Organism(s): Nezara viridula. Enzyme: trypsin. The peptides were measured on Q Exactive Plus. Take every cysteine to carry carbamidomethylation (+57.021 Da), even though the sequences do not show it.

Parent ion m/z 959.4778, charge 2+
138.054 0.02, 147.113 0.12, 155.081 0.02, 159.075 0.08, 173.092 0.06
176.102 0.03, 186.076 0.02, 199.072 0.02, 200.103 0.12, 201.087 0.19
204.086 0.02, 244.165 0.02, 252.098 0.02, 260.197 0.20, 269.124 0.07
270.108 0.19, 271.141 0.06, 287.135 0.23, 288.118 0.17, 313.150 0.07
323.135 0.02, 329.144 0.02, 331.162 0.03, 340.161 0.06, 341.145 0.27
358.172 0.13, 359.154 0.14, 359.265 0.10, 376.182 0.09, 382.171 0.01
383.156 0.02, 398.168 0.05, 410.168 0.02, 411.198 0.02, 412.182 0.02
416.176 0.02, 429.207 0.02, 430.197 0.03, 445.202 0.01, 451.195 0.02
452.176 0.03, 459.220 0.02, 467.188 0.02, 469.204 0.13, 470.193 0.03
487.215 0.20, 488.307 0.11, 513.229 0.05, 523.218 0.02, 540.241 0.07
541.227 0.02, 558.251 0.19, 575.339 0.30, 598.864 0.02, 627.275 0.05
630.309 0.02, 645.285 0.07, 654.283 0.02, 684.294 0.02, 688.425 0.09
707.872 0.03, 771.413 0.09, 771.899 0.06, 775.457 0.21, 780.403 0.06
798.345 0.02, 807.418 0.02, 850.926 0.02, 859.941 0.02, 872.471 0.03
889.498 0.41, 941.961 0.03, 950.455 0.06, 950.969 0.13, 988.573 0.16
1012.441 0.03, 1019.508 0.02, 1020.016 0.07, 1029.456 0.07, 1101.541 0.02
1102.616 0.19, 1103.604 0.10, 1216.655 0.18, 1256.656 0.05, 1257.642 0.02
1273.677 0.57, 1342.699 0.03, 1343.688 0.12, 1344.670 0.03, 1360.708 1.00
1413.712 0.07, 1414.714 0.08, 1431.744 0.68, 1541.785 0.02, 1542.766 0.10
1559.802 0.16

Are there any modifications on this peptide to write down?
No, nothing to report.

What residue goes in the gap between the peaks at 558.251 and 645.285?
The spacing of 87.034 matches serine (S), whose residue mass is 87.032.

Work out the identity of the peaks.
147.113 (y1), 260.197 (y2), 359.265 (y3), 488.307 (y4), 575.339 (y5), 688.425 (y6), 775.457 (y7), 889.498 (y8), 988.573 (y9), 1102.616 (y10), 1216.655 (y11), 1273.677 (y12), 1360.708 (y13), 1431.744 (y14), 1559.802 (y15), 780.403 (y15(2+)), 201.087 (b2), 288.118 (b3), 359.154 (b4), 487.215 (b5), 558.251 (b6), 645.285 (b7), 1029.456 (b11), 872.471 (y8-NH3), 1256.656 (y12-NH3), 1342.699 (y13-H2O), 1343.688 (y13-NH3), 1414.714 (y14-NH3), 1541.785 (y15-H2O), 1542.766 (y15-NH3), 771.899 (y15-NH3(2+)), 807.418 (y16-NH3(2+)), 850.926 (y17-NH3(2+)), 270.108 (b3-H2O), 341.145 (b4-H2O), 469.204 (b5-H2O), 470.193 (b5-NH3), 540.241 (b6-H2O), 541.227 (b6-NH3), 627.275 (b7-H2O), 684.294 (b8-H2O), 798.345 (b9-H2O), 1012.441 (b11-NH3), 173.092 (a2), 331.162 (a4), 459.220 (a5), 950.969 (parent-NH3(2+)), 159.075 (internal SA), 200.103 (internal AQ), 269.124 (internal SAQ-H2O), 271.141 (internal AQA), 287.135 (internal SAQ), 358.172 (internal SAQA), 416.176 (internal ESAQ)

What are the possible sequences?
AESAQASGNNVNSLSEVLK (0.99)

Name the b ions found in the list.
b2, b3, b4, b5, b6, b7 and b11.